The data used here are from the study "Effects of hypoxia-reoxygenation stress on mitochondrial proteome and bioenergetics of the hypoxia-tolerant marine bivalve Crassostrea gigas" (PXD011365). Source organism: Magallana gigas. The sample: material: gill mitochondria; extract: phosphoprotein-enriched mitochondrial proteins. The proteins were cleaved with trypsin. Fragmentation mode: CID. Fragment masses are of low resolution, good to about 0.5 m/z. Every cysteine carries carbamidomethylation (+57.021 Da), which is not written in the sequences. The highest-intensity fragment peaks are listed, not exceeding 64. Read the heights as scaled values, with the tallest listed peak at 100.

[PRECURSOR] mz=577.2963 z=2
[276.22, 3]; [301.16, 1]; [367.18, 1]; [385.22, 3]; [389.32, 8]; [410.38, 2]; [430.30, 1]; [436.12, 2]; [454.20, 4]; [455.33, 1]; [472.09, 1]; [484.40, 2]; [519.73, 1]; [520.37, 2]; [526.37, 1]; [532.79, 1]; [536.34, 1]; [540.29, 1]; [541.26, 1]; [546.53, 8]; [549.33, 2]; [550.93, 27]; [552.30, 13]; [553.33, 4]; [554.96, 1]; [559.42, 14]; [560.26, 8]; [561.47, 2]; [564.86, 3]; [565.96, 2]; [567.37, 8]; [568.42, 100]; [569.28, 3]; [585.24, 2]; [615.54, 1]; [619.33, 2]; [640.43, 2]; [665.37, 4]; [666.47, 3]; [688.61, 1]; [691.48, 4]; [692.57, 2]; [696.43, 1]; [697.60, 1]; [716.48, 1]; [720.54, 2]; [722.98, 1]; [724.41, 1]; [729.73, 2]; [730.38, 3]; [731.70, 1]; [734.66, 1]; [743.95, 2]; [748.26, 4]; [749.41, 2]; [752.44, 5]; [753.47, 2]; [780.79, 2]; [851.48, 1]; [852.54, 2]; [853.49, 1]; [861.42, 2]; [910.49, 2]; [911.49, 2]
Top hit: QDGTSLYITR [very high, 99%]
PTMs: none; Matched intensity: 52%; Bonds covered: 6 of 9; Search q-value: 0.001; Precursor neutral mass: 1152.578 Da; Stretches of unproven order: Q1-D2, G3-T4, T9-R10
What each peak is:
m/z 276.22: y2+
m/z 389.32: y3+
m/z 552.30: y4+
m/z 665.37: y5+
m/z 752.44: y6+
m/z 910.49: y8+
m/z 385.22: b4-NH3+
m/z 748.26: b7-NH3+
m/z 568.42: parent-H2O++
m/z 553.33: y4+ isotope
m/z 749.41: b7-NH3+ isotope
m/z 753.47: y6+ isotope
m/z 911.49: y8+ isotope